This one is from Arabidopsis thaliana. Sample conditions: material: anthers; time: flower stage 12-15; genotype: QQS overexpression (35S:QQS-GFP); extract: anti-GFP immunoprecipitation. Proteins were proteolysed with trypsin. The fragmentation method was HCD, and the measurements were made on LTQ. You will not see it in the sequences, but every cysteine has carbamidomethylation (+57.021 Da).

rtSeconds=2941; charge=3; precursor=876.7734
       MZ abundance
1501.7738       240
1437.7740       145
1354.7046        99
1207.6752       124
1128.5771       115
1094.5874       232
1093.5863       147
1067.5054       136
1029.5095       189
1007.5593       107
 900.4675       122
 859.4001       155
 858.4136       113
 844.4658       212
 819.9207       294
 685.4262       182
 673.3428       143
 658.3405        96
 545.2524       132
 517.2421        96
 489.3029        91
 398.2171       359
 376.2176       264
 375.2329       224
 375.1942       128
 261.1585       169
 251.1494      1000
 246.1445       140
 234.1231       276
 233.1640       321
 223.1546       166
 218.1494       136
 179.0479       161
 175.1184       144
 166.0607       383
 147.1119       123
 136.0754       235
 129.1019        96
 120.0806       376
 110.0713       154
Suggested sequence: LFNVTFNHPASNSAVENIRPQLC, probable
PTMs: only the fixed ones | Molecular formula: C115H178N34O35S | Calculated mass: 2627.2915 Da | Share of listed intensity explained: 23% | Cleavages seen: 7 of 22 | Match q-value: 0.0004 | Cleavage: one end was not made by the enzyme
Explained peaks: 179.0479 (y1) | 517.2421 (y4) | 673.3428 (y5) | 900.4675 (y7) | 1029.5095 (y8) | 1128.5771 (y9) | 261.1585 (b2) | 233.1640 (a2) | 110.0713 (imm H) | 120.0806 (imm F)